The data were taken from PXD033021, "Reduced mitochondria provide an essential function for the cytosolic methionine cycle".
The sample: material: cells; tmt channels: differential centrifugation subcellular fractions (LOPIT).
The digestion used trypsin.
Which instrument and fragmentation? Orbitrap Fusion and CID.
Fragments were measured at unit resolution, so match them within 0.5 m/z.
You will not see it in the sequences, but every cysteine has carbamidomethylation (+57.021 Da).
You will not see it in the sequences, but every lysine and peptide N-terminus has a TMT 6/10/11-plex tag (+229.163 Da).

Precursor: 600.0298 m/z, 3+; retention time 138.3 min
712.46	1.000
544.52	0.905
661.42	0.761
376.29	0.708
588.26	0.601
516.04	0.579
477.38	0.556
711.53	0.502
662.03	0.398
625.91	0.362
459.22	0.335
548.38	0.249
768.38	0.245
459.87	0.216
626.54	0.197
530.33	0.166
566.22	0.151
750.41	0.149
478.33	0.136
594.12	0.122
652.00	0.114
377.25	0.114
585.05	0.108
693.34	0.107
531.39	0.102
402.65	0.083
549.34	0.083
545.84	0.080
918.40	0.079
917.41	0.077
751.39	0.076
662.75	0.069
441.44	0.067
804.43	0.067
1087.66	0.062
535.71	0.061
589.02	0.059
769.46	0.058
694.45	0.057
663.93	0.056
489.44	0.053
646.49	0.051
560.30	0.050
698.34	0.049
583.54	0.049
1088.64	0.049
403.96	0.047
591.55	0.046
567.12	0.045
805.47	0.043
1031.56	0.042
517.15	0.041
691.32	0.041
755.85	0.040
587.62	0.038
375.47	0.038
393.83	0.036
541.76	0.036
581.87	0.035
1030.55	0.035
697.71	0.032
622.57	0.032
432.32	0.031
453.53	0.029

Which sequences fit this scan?
1) SSLSSILLGYATK	99%

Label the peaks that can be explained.
376.29: y1, 377.25: y1 isotope, 402.65: b6++, 441.44: y6++, 459.22: b7++, 477.38: y2, 478.33: y2 isotope, 516.04: b8++, 530.33: y3-H2O, 544.52: b9++, 545.84: y8-NH3++ or y8-H2O++, 548.38: y3, 549.34: y3 isotope, 594.12: prec-H2O+++, 625.91: b10++, 661.42: b11++, 691.32: b5, 693.34: y4-H2O, 711.53: y4, 750.41: y5-H2O, 768.38: y5, 769.46: y5 isotope, 804.43: b6, 805.47: b6 isotope, 1030.55: b8, 1087.66: b9, 1088.64: b9 isotope

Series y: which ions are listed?
y1, y2, y3, y4, y5 and y6.

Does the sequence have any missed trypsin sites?
No missed sites.